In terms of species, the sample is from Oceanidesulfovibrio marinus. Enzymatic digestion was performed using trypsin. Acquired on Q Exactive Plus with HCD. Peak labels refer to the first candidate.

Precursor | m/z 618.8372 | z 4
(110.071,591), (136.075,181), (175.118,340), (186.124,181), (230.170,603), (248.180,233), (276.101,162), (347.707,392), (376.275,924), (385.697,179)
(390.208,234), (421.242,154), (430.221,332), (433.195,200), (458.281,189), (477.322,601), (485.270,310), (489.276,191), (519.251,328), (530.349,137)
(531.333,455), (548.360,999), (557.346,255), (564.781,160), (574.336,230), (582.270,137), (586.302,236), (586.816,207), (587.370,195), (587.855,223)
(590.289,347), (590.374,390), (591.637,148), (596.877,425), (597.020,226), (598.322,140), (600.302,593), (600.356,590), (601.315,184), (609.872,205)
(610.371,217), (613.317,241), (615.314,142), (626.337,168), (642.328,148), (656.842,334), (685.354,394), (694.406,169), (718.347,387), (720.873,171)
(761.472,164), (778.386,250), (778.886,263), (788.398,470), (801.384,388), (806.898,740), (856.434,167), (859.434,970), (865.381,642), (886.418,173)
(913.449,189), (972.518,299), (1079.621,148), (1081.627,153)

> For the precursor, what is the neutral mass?
Using (m/z − 1.00728) × 4, the mass is 2471.320 Da.

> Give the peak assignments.
mz,ion
376.28,y1
477.32,y2
548.36,y3
761.47,y5
564.78,b11++
600.30,b12++
656.84,b13++
685.35,b14++
720.87,b15++
778.39,b16++
806.90,b17++
856.43,b18++
913.45,b19++
530.35,y3-H2O
531.33,y3-NH3
230.17,tag ion
778.89,b16++ iso1

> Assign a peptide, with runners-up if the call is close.
[TMT6plex]-RSTGPGGGDGGALGADGVNVATK[TMT6plex]
ID confidence: secure
Other possibilities: none close

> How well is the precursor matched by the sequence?
The error is +2.5 ppm relative to the theoretical m/z of 618.8356.

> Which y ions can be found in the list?
y1, y2, y3 and y5.

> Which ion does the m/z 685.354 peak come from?
m/z 685.354 is b14++: the first 14 residues (RSTGPGGGDGGALG), charge 2+.